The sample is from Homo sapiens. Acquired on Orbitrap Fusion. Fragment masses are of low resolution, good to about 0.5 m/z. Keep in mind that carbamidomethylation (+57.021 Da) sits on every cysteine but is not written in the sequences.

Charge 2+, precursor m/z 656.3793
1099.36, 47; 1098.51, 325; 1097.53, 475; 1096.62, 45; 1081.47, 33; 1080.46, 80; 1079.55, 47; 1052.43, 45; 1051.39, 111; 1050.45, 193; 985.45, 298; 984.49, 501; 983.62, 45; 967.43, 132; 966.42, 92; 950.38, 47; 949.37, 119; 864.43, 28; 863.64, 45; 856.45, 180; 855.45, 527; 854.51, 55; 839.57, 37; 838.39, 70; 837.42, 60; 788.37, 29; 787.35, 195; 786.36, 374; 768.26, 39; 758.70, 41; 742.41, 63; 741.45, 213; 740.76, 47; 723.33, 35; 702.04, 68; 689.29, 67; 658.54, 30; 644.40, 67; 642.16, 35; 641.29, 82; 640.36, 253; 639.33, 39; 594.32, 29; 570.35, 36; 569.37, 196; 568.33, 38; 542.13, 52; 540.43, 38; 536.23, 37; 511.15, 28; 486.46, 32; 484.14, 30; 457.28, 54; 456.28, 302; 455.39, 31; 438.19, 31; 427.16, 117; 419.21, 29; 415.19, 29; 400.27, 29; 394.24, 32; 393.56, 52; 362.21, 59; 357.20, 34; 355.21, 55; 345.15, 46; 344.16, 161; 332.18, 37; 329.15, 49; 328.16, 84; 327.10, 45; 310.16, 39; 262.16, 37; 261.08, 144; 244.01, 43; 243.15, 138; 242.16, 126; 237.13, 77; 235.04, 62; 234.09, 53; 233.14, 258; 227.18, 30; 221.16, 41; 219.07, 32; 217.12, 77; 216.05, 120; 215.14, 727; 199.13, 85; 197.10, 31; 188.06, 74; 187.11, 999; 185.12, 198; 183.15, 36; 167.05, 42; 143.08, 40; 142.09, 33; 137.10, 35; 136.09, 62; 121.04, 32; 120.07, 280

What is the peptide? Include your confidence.
TLLENTAITIGR[Label:13C(6)15N(4)], probability 0.99

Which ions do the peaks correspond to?
a2 at 187.11, b2 at 215.14, y8 at 855.45, y9 at 984.49, y10 at 1097.53, y10 isotope at 1098.51, y4 at 456.28, y9 isotope at 985.45, y6 at 640.36, y7 at 741.45, y1 at 185.12, y5 at 569.37, y9-17 at 967.43, y2 at 242.16, y9-18 at 966.42, b3 at 328.16, y6 isotope at 641.29, y7 isotope at 742.41, y8-18 at 837.42, y3 at 355.21, b4 at 457.28, b3-18 at 310.16, y5 isotope at 570.35, b2-18 at 197.10

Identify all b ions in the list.
b2, b3 and b4.

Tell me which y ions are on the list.
y1, y2, y3, y4, y5, y6, y7, y8, y9 and y10.

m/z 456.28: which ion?
The signal at m/z 456.28 is annotated y4: the last 4 residues (TIGR), charge 1+.